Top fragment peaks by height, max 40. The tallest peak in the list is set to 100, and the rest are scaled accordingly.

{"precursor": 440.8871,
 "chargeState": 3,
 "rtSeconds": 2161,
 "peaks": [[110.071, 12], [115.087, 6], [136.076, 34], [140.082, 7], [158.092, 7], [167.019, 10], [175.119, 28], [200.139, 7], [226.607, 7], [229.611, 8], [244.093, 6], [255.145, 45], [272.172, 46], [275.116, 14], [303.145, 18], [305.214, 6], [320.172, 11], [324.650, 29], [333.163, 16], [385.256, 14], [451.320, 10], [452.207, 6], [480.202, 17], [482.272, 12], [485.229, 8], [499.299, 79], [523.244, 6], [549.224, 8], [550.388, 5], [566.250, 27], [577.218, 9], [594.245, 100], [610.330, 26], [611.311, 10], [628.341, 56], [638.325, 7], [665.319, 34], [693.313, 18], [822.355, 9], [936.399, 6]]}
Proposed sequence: YRC(+57.02)NVENLPR
Estimated probability: 99%
Mods: carbamidomethylation on C3
Molecular formula: C55H89N19O17S
Calculated monoisotopic mass: 1319.6405 Da
Explained intensity: 79%
Backbone bonds with an ion: 8 of 9
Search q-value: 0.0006
Organism: Mus musculus
Measured neutral mass: 1319.639 Da
Labelled peaks: {"594.245": "b4", "499.299": "y4", "628.341": "y5", "272.172": "y2", "255.145": "y2-NH3", "665.319": "a5", "136.076": "imm Y", "175.119": "y1", "566.250": "a4", "610.330": "y5-H2O", "303.145": "b2-NH3", "693.313": "b5", "480.202": "b3", "385.256": "y3", "482.272": "y4-NH3", "320.172": "b2", "611.311": "y5-NH3", "577.218": "b4-NH3", "822.355": "b6", "158.092": "y1-NH3", "936.399": "b7", "244.093": "int EN", "452.207": "a3"}

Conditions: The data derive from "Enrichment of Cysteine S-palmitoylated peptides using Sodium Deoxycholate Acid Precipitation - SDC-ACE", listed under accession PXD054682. Organisms in this study: Acyrthosiphon pisum and Mus musculus. Carbonate membrane enrichment, NEM blocking of free cysteines, Lys-C/trypsin digestion, TMTpro labelling, SDC acid precipitation, DTT de-palmitoylation and iodoacetamide alkylation, high-pH RP fractionation into 20 fractions; nanoLC C18, Orbitrap Exploris 480, HCD. Conditions of this sample: material: tissue membrane protein fraction (pooled TMT mix of six tissues); tmt channels: kidney, heart, brain, liver, brown adipose tissue, white adipose tissue (2 replicates each), tissue mixture; extract: SDC-ACE enriched de-palmitoylated peptides; method: TMTpro labelling, high pH RP fractionation, Orbitrap Exploris 480, HCD; fraction: high pH fraction 04. The proteins had been digested by trypsin. MS/MS fragmentation: HCD.